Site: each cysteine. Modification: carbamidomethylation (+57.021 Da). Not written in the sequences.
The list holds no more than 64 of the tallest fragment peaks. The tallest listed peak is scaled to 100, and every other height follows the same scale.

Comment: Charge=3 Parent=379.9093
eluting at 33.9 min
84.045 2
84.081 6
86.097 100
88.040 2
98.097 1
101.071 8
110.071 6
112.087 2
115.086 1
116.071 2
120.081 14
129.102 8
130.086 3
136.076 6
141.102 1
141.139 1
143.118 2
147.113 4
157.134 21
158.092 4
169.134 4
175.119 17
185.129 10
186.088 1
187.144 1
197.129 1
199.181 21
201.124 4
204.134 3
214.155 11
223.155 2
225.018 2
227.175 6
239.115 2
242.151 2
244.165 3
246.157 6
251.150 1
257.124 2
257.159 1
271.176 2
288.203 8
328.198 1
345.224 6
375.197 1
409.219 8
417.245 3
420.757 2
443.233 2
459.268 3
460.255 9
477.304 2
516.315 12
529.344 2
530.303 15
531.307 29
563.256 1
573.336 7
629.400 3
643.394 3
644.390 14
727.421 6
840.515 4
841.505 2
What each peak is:
84.081: imm K-NH3
86.097: imm L/I
112.087: imm R-NH3
129.102: y1-H2O
130.086: y1-NH3
147.113: y1
157.134: a2
185.129: b2
204.134: y2
417.245: y4
420.757: y8++
477.304: y9++
727.421: y7
840.515: y8
Ranked matches:
- IALIGRPNVGK 99%
Modified residues: none; Theoretical neutral mass: 1136.7030 Da; Precursor error: +2.7 ppm; Matched intensity: 39%; Protein: GTPase Der (der, A0ABY6I2Y6); Species: Streptomyces peucetius; Measured neutral mass: 1136.706 Da; Stretches of unproven order: I1-A2, G5-P7, N8-V9

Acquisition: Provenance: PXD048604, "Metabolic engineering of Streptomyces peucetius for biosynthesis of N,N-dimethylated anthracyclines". Species of origin: Streptomyces peucetius subsp. caesius. The proteins underwent trypsin digestion. Acquisition details: instrument Q Exactive HF, fragmentation HCD.